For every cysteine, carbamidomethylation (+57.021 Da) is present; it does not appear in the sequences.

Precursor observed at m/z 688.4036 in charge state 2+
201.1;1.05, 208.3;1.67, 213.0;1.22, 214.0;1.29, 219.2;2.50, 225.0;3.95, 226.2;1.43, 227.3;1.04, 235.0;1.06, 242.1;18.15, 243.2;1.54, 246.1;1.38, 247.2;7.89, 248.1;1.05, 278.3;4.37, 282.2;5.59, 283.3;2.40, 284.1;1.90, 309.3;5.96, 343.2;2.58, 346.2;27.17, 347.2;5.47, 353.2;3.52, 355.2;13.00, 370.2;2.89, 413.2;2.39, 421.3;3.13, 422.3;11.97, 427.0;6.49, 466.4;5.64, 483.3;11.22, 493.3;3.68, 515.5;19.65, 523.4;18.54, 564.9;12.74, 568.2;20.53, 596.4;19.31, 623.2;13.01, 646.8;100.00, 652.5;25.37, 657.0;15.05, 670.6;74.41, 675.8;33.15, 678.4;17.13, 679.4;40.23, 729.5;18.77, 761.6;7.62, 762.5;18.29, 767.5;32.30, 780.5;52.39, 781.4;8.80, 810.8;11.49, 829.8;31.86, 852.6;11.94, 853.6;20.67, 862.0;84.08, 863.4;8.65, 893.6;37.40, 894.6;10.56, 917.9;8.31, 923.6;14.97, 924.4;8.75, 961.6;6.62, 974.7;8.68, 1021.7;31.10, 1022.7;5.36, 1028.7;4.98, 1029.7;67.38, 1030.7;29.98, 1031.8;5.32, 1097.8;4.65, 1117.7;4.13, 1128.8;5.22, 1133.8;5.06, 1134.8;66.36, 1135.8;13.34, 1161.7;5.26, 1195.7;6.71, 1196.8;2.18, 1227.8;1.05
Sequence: IQLQIQETLQR[Label:13C(6)]
Estimated confidence: 0.99
Mods: a heavy SILAC label on R11 | Molecular formula: C53[13C]6H104N18O19 | Monoisotopic mass: 1374.7926 Da | Precursor error: +0.0 ppm | Matched intensity: 38% | Bond coverage: 9 of 10 | Source protein: Nuclear pore complex protein Nup155 (NUP155, O75694) | Position in protein: 1153-1163 | Species: Homo sapiens | Order taken from the database: I1-Q2
Annotated peaks: b2 (242.1); y2 (309.3); b3 (355.2); y3 (422.3); b4-NH3 (466.4); b4 (483.3); y4 (523.4); y9^2 (568.2); b5 (596.4); y5 (652.5); parent-H2O^2 (679.4); y6-H2O (762.5); y6 (780.5); y6 iso1 (781.4); b7 (853.6); y7 (893.6); y7 iso1 (894.6); y8 (1021.7); y8 iso1 (1022.7); y9-NH3 (1117.7); y9 (1134.8); y9 iso1 (1135.8); b10 (1195.7); b10 iso1 (1196.8)

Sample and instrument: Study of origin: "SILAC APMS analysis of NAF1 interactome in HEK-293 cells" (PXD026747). The sample analysed here came from Homo sapiens. Sample conditions: strain: Flp-In T-REx 293; material: cells; time: 3 h induction. Enzyme: trypsin. Data acquired on LTQ Orbitrap Elite. Fragment tolerance: 0.5 m/z.